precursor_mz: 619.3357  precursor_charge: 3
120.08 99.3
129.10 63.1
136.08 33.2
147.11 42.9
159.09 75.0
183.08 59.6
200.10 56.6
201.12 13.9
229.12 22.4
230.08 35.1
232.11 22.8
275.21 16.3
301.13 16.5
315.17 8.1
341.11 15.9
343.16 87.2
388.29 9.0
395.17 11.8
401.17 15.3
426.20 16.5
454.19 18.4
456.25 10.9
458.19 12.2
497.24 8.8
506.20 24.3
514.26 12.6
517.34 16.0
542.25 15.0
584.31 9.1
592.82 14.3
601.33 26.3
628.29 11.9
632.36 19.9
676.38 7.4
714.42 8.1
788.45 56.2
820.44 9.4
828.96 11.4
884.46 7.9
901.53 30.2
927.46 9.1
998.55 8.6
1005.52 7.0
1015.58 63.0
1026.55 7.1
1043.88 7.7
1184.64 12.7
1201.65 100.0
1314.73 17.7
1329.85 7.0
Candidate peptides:
#1 AQNDLIWNIK[Formyl]DELKK (0.90)
Modified residues: formylation on K10; Formula: C83H134N22O26; Calculated mass: 1854.9840 Da; Matched intensity: 73%; Cleavages seen: 12 of 14; Taxon: Homo sapiens
Fragment matches: 129.10 (y(1)-18); 147.11 (y(1)); 159.09 (imm W); 183.08 (b(2)-17); 200.10 (b(2)); 201.12 (internal DL-28); 229.12 (internal DL); 230.08 (internal ND); 275.21 (y(2)); 301.13 (internal WN); 343.16 (internal NDL); 388.29 (y(3)); 401.17 (internal K[Formyl]DE); 456.25 (internal NDLI); 517.34 (y(4)); 542.25 (b(5)); 592.82 (y(9)-17^2); 601.33 (y(9)^2); 632.36 (y(5)); 714.42 (y(11)^2); 788.45 (y(6)); 820.44 (y(13)-17^2); 828.96 (y(13)^2); 884.46 (y(14)-17^2); 901.53 (y(7)); 998.55 (y(8)-17); 1015.58 (y(8)); 1184.64 (y(9)-17); 1201.65 (y(9)); 1314.73 (y(10))

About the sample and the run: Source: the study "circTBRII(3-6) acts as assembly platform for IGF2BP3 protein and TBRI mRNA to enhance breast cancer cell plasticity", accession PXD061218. Source organism: Homo sapiens. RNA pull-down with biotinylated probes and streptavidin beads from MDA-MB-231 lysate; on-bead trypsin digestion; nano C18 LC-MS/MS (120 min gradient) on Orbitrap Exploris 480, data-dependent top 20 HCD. Experimental condition: strain: MDA-MB-231; material: cell lysate; extract: RNA pull-down with biotinylated antisense probe, on-bead tryptic digest. The proteins were cleaved with trypsin. Precursors were fragmented using HCD; instrument: Orbitrap Exploris 480.